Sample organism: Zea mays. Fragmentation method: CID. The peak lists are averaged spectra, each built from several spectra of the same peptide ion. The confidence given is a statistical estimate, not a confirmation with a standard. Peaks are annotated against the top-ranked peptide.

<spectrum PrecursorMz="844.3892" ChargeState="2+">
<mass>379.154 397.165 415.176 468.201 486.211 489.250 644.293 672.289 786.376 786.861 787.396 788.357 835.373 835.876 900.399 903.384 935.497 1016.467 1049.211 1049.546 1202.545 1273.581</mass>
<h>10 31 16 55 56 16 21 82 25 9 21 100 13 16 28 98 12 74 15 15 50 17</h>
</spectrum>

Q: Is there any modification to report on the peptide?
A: No reportable modification.

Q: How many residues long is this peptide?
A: Residue count: 15.

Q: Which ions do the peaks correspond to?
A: y4 (489.25); y7 +PSD (788.36); y8 +D (903.38); y9 +I (1016.47); y10 +W (1202.55); y11 +A (1273.58); y14^2 +PTT (786.86); b4 (415.18); b5 +A (486.21); b6 +W (672.29); b8 +ID (900.40); b4-H2O (397.17); b5-H2O (468.20); a6 (644.29); precursor-H2O^2 (835.37); precursor-H2O^2 iso1 (835.88)

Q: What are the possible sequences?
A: DPTTAWIDPSDGAWR
Reliability: very high
Not ruled out: -

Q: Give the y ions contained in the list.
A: y4, y7, y8, y9, y10, y11 and y14.

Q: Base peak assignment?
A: mz=788.357; ion=y7; description=the last 7 residues (PSDGAWR), charge 1+

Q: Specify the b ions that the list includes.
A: b4, b5, b6 and b8.

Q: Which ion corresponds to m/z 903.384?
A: m/z 903.384: y8, the last 8 residues (DPSDGAWR), charge 1+.